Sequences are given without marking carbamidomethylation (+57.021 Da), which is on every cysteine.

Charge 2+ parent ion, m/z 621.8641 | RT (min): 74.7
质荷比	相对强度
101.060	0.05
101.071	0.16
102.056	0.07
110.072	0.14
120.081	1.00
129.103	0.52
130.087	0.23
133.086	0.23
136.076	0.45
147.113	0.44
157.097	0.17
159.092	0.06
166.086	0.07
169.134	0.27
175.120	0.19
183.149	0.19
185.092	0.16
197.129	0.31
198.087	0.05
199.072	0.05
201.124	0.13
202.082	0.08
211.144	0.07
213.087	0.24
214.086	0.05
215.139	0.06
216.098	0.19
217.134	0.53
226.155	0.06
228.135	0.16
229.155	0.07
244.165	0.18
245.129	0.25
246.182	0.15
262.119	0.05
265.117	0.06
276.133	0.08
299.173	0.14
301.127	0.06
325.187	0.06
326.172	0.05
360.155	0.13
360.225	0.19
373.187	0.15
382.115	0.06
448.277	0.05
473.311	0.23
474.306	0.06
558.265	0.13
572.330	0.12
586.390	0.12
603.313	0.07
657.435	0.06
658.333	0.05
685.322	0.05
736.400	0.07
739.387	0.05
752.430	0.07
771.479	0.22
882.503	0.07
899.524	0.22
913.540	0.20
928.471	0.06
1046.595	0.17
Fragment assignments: 147.113 y1 +K, 246.182 y2 +V, 360.225 y3 +N, 473.311 y4 +L, 586.390 y5 +I, 657.435 y6 +A, 771.479 y7 +N, 899.524 y8 +Q, 1046.595 y9 +F, 572.330 y10(2+) +P, 197.129 b2 +VP, 129.103 y1-H2O, 130.087 y1-NH3, 229.155 y2-NH3, 882.503 y8-NH3, 169.134 a2, 299.173 internal NAI, 373.187 internal PFQ, 558.265 internal PFQNA, 101.071 Imm-Q, 120.081 Imm-F
Likeliest peptide: VPFQNAILNVK [secure]
Modified residues: none
Bond coverage: 10 of 10
Protein match: ADP-ribosylation factor-like protein 15 (ARL15, Q9NXU5)
Position in protein: 71-81
Residues whose order the peaks leave open: none

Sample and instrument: The sample was prepared from Homo sapiens. Sample details: material: primary macrophages; treatment: influenza A virus infection (H3N2 Udorn); time: 6 h; extract: phosphopeptide enrichment (iron affinity); method: Q Exactive positive DDA top10 HCD, 110 min gradient. Fragmentation mode: HCD.